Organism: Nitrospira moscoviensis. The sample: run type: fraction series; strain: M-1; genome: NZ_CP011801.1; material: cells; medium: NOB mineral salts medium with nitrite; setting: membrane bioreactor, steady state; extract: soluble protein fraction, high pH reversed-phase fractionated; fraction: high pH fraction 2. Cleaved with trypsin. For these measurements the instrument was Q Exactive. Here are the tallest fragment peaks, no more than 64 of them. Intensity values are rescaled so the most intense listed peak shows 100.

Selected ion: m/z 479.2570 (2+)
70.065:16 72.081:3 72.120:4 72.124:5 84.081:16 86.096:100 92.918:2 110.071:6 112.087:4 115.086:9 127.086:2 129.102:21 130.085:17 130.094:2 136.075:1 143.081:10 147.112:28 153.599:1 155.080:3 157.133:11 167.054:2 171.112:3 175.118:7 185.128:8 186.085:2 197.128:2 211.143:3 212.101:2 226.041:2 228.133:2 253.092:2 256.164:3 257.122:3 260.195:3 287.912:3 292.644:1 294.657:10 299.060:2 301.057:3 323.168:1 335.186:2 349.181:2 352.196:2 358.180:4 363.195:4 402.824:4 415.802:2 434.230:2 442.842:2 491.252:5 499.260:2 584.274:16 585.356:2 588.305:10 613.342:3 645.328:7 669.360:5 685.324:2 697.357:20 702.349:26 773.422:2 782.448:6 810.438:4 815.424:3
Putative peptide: AALGGPGASTR
Certainty: firm, 99%
Chemical formula: C39H68N14O14 | Theoretical neutral mass: 956.5039 Da | Matched intensity: 55% | Cleavages seen: 8 of 10 | Protein match: Lipid-A-disaccharide synthase (lpxB, A0A0K2GG48) | Protein positions: 355-365 | Observed mass: 956.499 Da
Marked peaks:
imm P 70.065
imm L/I 86.096
imm R-NH3 112.087
a2 115.086
int(GP-CO) 127.086
b2 143.081
int(GP) 155.080
int(AL-CO) 157.133
int(LG) 171.112
y1 175.118
int(AL) 185.128
int(GGP) 212.101
int(LGG) 228.133
b3 256.164
y6²⁺ 294.657
y7²⁺ 323.168
b5-H2O 352.196
y3 363.195
y4 434.230
y5 491.252
y6 588.305
y7 645.328
y8-NH3 685.324
y8 702.349
y9 815.424